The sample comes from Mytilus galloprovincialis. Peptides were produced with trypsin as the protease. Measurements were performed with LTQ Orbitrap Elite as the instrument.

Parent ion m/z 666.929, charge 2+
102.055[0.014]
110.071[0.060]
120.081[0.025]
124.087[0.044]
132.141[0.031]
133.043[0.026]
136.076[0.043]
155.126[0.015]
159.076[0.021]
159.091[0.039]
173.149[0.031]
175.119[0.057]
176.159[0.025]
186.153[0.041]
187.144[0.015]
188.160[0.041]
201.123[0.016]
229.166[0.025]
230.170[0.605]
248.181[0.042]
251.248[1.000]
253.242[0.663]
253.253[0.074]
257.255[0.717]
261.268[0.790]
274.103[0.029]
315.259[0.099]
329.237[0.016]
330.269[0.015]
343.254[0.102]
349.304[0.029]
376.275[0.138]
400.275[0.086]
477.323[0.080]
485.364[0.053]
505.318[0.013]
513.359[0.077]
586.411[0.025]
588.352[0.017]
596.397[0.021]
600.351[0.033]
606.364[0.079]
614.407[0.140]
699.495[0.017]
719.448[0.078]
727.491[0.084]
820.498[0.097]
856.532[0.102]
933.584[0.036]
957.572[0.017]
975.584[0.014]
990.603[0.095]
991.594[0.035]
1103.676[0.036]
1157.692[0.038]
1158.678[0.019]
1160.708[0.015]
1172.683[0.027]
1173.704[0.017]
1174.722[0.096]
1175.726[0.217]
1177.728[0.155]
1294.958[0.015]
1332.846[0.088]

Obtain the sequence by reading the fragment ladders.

With m/z 666.929 and charge 2+, the precursor has a neutral mass of 1331.843 Da.

y ions, from the C-terminus, starting at water plus a proton (19.018):
y1 376.275: +357.257 = K(+229.16)
y2 477.323: +101.048 = T
y3 606.364: +129.041 = E
y4 719.448: +113.084 = L/I
y5 820.498: +101.050 = T
y6 933.584: +113.086 = L/I
y7 990.603: +57.019 = G
From the end of the y ladder to the whole peptide (MH+): 342.25 = L/I with the terminal +229.16

b series read N-terminus first; origin at a proton (1.007):
b1 343.254: +342.247 = L/I with the terminal +229.16
b2 400.275: +57.021 = G
b3 513.359: +113.084 = L/I
b4 614.407: +101.048 = T
b5 727.491: +113.084 = L/I
b6 856.532: +129.041 = E
b7 957.572: +101.040 = T
What remains between the final b ion and the whole peptide (MH+, less water)? 357.27 = K(+229.16)

The peptide in the match is [TMT6plex]-LGLTIETK[TMT6plex], at 1331.843 Da by calculation. The mass differences alone cannot distinguish L from I.

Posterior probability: 0.99
Explained peaks: 230.170 [whole tag]; 614.407 [b4]; 376.275 [y1]; 343.254 [b1]; 856.532 [b6]; 315.259 [a1]; 820.498 [y5]; 990.603 [y7]; 1332.846 [precursor]; 400.275 [b2]; 727.491 [b5]; 477.323 [y2]; 606.364 [y3]; 719.448 [y4]; 513.359 [b3]; 485.364 [a3]; 933.584 [y6]; 586.411 [a4]; 596.397 [b4-H2O]; 957.572 [b7]; 699.495 [a5]; 588.352 [y3-H2O]; 102.055 [immonium E]